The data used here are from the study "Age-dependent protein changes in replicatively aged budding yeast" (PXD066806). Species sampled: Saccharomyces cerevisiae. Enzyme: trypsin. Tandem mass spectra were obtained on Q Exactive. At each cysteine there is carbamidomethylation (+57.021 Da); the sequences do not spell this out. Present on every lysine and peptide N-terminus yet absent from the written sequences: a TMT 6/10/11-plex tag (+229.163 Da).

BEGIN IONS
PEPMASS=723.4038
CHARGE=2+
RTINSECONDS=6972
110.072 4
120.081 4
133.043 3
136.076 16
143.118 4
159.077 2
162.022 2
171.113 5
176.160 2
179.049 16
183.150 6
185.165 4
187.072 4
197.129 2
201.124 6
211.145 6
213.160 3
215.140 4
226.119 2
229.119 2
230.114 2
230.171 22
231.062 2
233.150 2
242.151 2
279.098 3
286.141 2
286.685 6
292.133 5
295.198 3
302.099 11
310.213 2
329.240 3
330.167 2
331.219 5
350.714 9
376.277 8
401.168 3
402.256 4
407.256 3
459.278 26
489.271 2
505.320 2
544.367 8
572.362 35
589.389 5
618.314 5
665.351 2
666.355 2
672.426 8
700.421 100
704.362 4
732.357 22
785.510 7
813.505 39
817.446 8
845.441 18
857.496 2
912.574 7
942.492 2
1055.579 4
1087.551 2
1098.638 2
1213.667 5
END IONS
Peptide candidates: {"TAGIQIVADDLT": 0.99}
Modified residues: only the fixed ones
Formula: C60[13C]4H109N14[15N]O22
Calculated mass: 1444.7976 Da
Mass error: -3.2 ppm
Bond coverage: 9 of 11
Specificity: one end was not made by the enzyme
Identified fragments: y2+ 233.150 | b1+ 331.219 | b2+ 402.256 | b3+ 459.278 | b4+ 572.362 | b5+ 700.421 | b6+ 813.505 | b7+ 912.574 | b9+ 1098.638 | b10+ 1213.667 | y2-H2O+ 215.140 | y3-H2O+ 330.167 | a4+ 544.367 | a5+ 672.426 | a6+ 785.510 | internal GI-CO 143.118 | internal AD-CO 159.077 | internal GI 171.113 | internal IV-CO 185.165 | internal AD 187.072 | internal DL-CO 201.124 | internal IV 213.160 | internal DL 229.119 | internal DD 231.062 | internal IQ 242.151 | internal VAD 286.141 | internal ADD 302.099 | internal VADD 401.168 | whole tag 230.171